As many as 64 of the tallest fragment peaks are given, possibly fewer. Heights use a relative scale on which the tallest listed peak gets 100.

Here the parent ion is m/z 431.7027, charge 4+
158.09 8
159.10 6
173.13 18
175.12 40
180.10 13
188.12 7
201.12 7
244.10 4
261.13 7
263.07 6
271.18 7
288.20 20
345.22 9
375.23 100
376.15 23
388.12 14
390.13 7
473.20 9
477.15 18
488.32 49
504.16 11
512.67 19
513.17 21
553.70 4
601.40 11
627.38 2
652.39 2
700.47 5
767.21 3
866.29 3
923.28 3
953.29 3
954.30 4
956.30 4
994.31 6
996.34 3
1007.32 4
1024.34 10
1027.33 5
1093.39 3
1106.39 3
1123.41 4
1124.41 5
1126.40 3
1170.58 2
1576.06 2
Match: LM[Oxidation]DPPSNEAVLLSIR plus an iron(III) ion in place of three protons (+52.911 Da), site not determined
Estimated confidence: 90%
From protein: ATP-dependent DNA/RNA helicase DHX36 (DHX36, Q9H2U1)
Location: 658-672
What each peak is:
158.09 y1-NH3
173.13 int. LS-CO
175.12 y1
188.12 y3²⁺
201.12 int. LS
261.13 b2
263.07 int. M[Oxidation]D
271.18 y2-NH3
288.20 y2
375.23 y3
376.15 b3
473.20 b4
488.32 y4
601.40 y5
700.47 y6
953.29 b8
954.30 b8 iso1

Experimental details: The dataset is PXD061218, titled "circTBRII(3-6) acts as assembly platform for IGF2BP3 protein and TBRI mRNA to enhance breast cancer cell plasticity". The material is from Homo sapiens. The sample: strain: MDA-MB-231; material: cell lysate; extract: RNA pull-down with biotinylated antisense probe, on-bead tryptic digest. Proteins were digested with trypsin. Setup: Orbitrap Exploris 480, HCD.